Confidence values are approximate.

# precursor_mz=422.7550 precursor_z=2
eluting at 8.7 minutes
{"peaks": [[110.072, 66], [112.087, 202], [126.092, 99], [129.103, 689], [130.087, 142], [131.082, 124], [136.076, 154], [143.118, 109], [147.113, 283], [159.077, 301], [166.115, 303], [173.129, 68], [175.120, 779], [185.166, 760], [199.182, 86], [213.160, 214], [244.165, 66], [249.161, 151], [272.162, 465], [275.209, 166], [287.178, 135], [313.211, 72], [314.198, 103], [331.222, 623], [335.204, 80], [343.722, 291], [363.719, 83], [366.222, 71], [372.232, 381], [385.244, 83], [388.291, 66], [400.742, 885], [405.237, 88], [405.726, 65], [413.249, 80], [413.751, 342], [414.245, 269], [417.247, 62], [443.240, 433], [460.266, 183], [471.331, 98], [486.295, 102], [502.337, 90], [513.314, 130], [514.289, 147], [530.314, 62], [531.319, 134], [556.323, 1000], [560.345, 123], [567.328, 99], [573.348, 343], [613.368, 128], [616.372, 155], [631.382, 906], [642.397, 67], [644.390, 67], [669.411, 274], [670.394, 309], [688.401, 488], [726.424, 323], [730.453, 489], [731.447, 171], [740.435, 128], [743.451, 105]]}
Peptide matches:
* TGIIERR (near certain)
Elemental formula: C35H65N13O11
Calculated monoisotopic mass: 843.4926 Da
Explained intensity: 49%
Bond coverage: 6 of 6
Measured neutral mass: 843.495 Da
Peak identities: {"112.087": "imm. R-NH3", "131.082": "a2", "159.077": "b2", "175.120": "y1", "244.165": "a3", "272.162": "b3", "287.178": "y4++", "313.211": "y2-H2O", "314.198": "y2-NH3", "331.222": "y2", "335.204": "y5-NH3++", "343.722": "y5++", "363.719": "y6-NH3++", "372.232": "y6++", "385.244": "b4", "413.751": "precursor-H2O++", "414.245": "precursor-NH3++", "443.240": "y3-NH3", "460.266": "y3", "486.295": "a5", "514.289": "b5", "556.323": "y4-NH3", "573.348": "y4", "642.397": "a6", "669.411": "y5-NH3", "670.394": "b6", "726.424": "y6-NH3", "743.451": "y6"}

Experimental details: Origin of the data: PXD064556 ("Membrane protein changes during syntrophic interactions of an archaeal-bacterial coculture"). The study covers Nitratidesulfovibrio vulgaris str. Hildenborough and Methanococcus maripaludis S2. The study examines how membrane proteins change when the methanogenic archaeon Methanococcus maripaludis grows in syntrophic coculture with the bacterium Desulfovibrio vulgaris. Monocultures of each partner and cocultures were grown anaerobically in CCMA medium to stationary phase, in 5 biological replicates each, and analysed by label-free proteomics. Recorded for this sample: material: whole cells; medium: CCMA medium, anaerobic, 37 °C; time: stationary phase. Cleaved with trypsin. Spectra from Orbitrap Exploris 480, fragmentation method HCD.